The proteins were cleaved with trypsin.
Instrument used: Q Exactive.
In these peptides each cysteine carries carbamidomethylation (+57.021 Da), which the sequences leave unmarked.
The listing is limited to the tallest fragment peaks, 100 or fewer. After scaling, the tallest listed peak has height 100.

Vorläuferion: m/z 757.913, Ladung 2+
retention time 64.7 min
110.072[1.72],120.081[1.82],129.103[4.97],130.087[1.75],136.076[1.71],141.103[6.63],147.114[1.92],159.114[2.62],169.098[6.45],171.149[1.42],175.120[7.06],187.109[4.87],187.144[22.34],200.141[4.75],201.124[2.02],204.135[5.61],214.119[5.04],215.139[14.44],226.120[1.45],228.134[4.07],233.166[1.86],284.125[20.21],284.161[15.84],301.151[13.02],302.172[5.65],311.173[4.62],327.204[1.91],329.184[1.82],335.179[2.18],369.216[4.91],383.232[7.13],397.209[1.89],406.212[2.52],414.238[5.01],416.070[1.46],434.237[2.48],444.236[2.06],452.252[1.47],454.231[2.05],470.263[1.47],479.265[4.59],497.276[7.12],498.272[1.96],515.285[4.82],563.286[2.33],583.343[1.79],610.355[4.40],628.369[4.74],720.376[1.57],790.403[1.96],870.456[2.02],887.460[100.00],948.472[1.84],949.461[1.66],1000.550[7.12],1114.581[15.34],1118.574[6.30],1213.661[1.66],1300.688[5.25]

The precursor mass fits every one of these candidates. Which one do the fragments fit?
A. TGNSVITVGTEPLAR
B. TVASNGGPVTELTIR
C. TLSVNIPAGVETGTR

Choice C (TLSVNIPAGVETGTR). The number of matched b and y ions is 1 for A, 2 for B and 14 for C.

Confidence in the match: very strong
Fragment matches: 887.46 y9, 187.14 a2, 284.16 b3-H2O, 1114.58 y11, 215.14 b2, 301.15 internal SVN, 383.23 b4-H2O, 497.28 b5-H2O, 1000.55 y10, 175.12 y1, 141.10 internal PA-CO, 169.10 internal PA, 302.17 b3, 1300.69 y13, 214.12 internal VN, 414.24 internal LSVN, 187.11 internal SV, 515.29 b5, 200.14 internal NI-CO, 628.37 b6, 610.36 b6-H2O, 228.13 internal NI, 159.11 internal SV-CO, 434.24 y4, 563.29 y5, 444.24 y9^2, 454.23 internal PAGVE, 201.12 internal LS, 790.40 y8, 327.20 internal VNI, 1213.66 y12, 226.12 internal PAG